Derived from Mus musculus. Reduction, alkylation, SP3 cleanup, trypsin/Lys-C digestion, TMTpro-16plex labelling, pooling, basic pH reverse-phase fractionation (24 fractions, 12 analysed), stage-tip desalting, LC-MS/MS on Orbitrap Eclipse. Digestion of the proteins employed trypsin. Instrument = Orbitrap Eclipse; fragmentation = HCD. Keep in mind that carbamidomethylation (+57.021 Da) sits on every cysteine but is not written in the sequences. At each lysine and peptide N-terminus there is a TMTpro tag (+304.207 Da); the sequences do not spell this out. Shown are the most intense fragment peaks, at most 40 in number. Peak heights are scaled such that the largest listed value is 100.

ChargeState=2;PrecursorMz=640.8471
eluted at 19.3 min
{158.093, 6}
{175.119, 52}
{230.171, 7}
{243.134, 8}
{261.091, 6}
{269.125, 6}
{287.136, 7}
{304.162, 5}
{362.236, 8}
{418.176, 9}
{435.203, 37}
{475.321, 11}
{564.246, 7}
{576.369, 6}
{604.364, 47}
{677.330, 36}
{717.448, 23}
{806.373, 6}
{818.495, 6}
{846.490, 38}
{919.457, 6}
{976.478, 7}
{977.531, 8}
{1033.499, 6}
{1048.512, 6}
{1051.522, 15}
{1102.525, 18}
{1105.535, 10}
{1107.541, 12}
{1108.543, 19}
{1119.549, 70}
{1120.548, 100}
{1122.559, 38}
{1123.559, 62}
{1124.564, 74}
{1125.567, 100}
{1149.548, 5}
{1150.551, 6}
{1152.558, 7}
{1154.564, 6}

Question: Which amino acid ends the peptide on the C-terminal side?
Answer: Arginine (R)

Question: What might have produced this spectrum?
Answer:
1. GLEIEMER	0.99

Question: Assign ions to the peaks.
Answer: {"158.093": "y1-NH3", "175.119": "y1", "287.136": "y2-NH3", "304.162": "y2", "362.236": "b1", "418.176": "y3-NH3", "435.203": "y3", "475.321": "b2", "564.246": "y4", "576.369": "a3", "604.364": "b3", "677.330": "y5", "717.448": "b4", "806.373": "y6", "818.495": "a5", "846.490": "b5", "919.457": "y7", "977.531": "b6"}

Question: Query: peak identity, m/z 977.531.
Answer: That's b6 at m/z 977.531, in other words the first 6 residues (GLEIEM), charge 1+.

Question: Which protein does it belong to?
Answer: Polycystin-2 (Pkd2, O35245), residues 47 to 54.

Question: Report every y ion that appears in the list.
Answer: y1, y2, y3, y4, y5, y6 and y7.